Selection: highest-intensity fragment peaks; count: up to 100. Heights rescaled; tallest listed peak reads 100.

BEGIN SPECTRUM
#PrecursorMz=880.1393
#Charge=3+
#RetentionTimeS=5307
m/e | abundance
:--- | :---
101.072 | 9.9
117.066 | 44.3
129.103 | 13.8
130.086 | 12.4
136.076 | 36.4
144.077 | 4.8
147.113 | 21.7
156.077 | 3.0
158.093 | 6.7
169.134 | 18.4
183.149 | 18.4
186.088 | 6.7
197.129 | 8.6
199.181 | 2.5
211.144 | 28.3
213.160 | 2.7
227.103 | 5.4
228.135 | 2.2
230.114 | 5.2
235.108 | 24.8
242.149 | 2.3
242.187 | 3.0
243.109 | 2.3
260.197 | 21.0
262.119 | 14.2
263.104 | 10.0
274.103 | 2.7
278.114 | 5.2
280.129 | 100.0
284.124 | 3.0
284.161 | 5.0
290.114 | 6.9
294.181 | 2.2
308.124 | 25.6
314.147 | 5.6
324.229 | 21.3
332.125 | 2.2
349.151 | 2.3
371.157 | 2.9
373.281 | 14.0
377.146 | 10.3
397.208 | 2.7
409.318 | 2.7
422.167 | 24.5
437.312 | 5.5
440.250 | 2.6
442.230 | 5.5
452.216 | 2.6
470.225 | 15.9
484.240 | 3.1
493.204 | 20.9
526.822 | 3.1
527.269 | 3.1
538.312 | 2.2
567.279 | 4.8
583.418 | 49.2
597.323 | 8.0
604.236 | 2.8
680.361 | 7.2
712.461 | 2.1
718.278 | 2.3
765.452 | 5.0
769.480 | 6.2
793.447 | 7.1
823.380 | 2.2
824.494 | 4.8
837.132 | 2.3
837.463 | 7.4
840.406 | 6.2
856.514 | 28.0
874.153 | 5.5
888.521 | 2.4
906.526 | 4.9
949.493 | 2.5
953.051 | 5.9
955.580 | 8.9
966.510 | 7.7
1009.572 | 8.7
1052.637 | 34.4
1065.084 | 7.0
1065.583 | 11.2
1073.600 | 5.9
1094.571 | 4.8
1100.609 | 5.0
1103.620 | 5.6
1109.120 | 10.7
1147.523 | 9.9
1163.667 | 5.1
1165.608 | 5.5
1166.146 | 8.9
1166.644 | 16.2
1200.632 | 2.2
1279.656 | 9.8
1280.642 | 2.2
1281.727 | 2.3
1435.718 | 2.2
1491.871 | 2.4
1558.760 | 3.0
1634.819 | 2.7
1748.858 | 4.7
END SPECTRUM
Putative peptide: (cam)-SYNAQNQQRPLTQPVSGEPLLLK
ID confidence: 75%
Fragment ions: {"y1+": 147.113, "y2+": 260.197, "y3+": 373.281, "y5+": 583.418, "y6+": 712.461, "y7+": 769.480, "y8+": 856.514, "y9+": 955.580, "y10+": 1052.637, "y10++": 526.822, "y14+": 1491.871, "y15++": 824.494, "y16++": 888.521, "y18++": 1009.572, "y19++": 1073.600, "y20++": 1109.120, "y21++": 1166.146, "b2+": 308.124, "b3+": 422.167, "b4+": 493.204, "b9+": 1147.523, "y1-H2O+": 129.103, "y1-NH3+": 130.086, "y2-H2O+": 242.187, "y11-NH3+": 1163.667, "y19-NH3++": 1065.084, "y20-NH3++": 1100.609, "b2-H2O+": 290.114, "b5-NH3+": 604.236, "b6-NH3+": 718.278, "a1+": 117.066, "a2+": 280.129, "int NA-CO": 158.093, "int PV-CO": 169.134, "int PL-CO": 183.149, "int NA": 186.088, "int PV": 197.129, "int PL": 211.144, "int EP": 227.103, "int TQ": 230.114, "int QN": 243.109, "int SGE": 274.103, "int YN": 278.114, "int GEP": 284.124, "int PVS": 284.161, "int NAQ": 314.147, "int PLL": 324.229, "int YNA": 349.151, "int SGEP": 371.157, "int GEPL": 397.208, "int PLLL": 437.312, "int PLTQ": 440.250, "int PVSGE": 470.225, "int NQQR": 527.269, "int PVSGEP": 567.279, "imm(Q)": 101.072, "imm(Y)": 136.076, "y19-NH3++ iso1": 1065.583, "y21++ iso1": 1166.644}

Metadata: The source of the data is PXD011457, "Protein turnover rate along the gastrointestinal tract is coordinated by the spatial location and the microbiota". Species sampled: Mus musculus. Sample details: fraction: SAX fraction pH 11. Enzymatic digestion was performed using trypsin. Dissociation method: HCD.